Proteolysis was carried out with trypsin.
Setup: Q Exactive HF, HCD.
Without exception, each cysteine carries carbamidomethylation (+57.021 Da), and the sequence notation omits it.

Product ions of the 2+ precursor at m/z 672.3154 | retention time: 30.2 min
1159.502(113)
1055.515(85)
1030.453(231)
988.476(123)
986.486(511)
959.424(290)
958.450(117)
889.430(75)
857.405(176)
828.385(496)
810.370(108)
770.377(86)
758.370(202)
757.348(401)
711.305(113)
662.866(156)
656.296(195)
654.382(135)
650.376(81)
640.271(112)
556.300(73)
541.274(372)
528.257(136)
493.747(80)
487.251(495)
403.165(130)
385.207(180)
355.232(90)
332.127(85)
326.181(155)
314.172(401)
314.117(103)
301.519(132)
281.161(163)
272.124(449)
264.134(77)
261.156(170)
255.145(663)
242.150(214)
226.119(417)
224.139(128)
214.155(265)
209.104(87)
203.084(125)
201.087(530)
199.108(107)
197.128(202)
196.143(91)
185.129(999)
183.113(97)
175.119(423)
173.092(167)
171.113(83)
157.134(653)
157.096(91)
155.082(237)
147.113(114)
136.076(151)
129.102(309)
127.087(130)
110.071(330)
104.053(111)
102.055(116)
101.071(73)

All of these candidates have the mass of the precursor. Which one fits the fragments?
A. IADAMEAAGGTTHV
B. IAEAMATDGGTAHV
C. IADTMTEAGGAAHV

B, peptide IAEAMATDGGTAHV. Ion matches (b and y): 3 for A, 12 for B and 4 for C.

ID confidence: 0.99
Assignments: 255.145 y2 | 326.181 y3 | 541.274 y6 | 656.296 y7 | 757.348 y8 | 828.385 y9 | 959.424 y10 | 1030.453 y11 | 1159.502 y12 | 185.129 b2 | 314.172 b3 | 385.207 b4 | 810.370 y9-H2O | 157.134 a2 | 155.082 AT-H2O internal | 173.092 AT internal | 201.087 AE internal | 203.084 AM internal | 209.104 AH internal | 272.124 AEA internal | 314.117 EAM-H2O internal | 332.127 EAM internal | 403.165 AEAM internal | 102.055 immonium E | 104.053 immonium M | 110.071 immonium H